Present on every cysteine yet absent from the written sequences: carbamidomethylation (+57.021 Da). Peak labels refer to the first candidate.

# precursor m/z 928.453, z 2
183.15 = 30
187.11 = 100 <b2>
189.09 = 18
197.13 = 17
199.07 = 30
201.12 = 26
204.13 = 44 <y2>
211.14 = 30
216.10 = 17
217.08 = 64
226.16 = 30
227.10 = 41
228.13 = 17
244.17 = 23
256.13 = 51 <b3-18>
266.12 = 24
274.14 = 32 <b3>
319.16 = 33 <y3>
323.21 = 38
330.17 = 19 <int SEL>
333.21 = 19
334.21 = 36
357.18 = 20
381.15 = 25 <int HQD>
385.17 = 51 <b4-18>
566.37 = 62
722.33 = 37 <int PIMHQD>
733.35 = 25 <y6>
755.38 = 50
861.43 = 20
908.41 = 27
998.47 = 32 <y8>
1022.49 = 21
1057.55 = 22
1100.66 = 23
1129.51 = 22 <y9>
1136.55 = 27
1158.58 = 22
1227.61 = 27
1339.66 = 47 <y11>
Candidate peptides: {"SVSELPIMHQDWLN(deam)GK isolated at M+1": "very low"}
Measured neutral mass: 1854.891 Da (M+1 peak)

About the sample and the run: Digestion: trypsin. Mass spectrometer Q Exactive, fragmentation HCD.